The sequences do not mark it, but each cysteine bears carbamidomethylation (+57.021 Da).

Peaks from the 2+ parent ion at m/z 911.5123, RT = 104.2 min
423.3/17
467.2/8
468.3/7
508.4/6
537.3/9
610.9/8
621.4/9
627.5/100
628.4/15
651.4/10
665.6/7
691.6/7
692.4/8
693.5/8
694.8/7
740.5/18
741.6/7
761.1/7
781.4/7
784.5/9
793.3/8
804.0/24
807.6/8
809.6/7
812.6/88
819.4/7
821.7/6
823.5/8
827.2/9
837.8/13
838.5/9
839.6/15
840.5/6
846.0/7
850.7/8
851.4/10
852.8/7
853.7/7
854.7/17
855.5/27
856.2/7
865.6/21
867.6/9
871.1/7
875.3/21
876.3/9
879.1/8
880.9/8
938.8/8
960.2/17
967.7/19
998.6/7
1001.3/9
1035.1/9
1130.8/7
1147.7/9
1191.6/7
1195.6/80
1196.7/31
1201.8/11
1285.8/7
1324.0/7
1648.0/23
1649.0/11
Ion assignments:
y5	627.5
y6	740.5
y7	854.7
y8	967.7
y9	1130.8
y10	1201.8
y14^2+	812.6
b6	621.4
b7	692.4
b8	855.5
b11	1195.6
b15	1648.0
y5 13C	628.4
y6 13C	741.6
b11 13C	1196.7
b15 13C	1649.0
Peptide call: (fo)-GLPPVEAYLNIPELIR
Estimated confidence: 0.90
Chemical formula: C85H136N20O24
Precursor mass error: +3.5 ppm
Explained intensity: 51%
Species: Drosophila melanogaster
Measured neutral mass: 1821.010 Da
Residues the ladder does not order: G1-L2, P3-E6, P12-I15

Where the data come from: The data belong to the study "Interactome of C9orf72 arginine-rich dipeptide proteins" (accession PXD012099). Sample origin: Drosophila melanogaster. Conditions of this sample: material: brain (adult neurons); genotype: elavGS-driven polyGR (90-100 repeats) with GSTAP tag; treatment: bait: polyGR; extract: tandem affinity purification (GSTAP). The enzyme used for digestion was trypsin. Instrument: LTQ Orbitrap Velos; fragmentation: CID. Low-resolution MS/MS; allow 0.5 m/z on fragment masses.